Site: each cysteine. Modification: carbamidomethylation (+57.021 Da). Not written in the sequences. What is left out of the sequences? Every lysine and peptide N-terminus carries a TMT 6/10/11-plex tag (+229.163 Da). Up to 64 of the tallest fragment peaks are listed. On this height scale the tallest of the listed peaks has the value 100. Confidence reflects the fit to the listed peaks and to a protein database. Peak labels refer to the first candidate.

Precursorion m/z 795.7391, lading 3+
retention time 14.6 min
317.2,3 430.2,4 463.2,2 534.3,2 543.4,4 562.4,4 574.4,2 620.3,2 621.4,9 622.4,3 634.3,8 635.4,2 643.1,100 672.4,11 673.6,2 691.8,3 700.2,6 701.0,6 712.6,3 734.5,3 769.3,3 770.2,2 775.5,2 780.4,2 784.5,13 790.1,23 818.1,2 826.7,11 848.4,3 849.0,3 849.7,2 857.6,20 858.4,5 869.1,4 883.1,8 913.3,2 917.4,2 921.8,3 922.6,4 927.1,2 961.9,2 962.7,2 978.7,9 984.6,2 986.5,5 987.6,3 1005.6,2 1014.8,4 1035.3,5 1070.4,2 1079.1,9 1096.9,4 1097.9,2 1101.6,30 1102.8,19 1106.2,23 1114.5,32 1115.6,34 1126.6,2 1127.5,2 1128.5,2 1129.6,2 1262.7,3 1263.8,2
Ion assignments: no ion series assigned
Best candidate: unassigned

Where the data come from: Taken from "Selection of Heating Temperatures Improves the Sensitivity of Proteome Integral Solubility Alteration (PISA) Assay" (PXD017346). The sample comes from Homo sapiens. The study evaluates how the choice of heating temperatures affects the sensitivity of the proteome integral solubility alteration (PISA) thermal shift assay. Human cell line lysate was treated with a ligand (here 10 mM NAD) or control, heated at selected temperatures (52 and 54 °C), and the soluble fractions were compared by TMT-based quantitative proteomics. The sample: material: cell line lysate. Proteins were proteolysed with trypsin. The peptide ions were fragmented by CID; the mass spectrometer was Orbitrap Fusion. Fragment m/z values are accurate only to about 0.5.